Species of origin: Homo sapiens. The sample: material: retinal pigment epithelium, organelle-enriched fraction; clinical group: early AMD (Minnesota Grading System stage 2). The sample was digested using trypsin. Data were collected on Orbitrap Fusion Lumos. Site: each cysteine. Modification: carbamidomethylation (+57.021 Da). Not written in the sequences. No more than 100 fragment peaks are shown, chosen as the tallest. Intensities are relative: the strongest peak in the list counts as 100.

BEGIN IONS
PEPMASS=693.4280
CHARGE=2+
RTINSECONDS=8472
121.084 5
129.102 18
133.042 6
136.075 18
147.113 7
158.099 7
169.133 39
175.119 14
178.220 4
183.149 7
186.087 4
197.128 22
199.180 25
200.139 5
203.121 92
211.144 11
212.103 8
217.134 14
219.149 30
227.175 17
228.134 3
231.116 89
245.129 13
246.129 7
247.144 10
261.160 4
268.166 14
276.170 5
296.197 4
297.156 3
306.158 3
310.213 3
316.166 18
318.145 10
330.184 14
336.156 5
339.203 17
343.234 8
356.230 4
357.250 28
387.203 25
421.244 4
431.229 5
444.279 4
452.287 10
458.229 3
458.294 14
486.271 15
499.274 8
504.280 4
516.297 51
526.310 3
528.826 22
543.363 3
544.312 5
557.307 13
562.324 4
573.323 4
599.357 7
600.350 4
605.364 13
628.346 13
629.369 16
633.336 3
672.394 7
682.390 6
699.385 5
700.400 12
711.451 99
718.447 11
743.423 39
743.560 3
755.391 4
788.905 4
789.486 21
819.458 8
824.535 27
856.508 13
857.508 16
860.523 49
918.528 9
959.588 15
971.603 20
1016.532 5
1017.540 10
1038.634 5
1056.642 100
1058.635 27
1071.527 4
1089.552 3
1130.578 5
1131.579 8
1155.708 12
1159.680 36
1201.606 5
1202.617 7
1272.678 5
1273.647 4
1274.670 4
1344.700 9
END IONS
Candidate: no peptide assigned
Precursor neutral mass: 1384.841 Da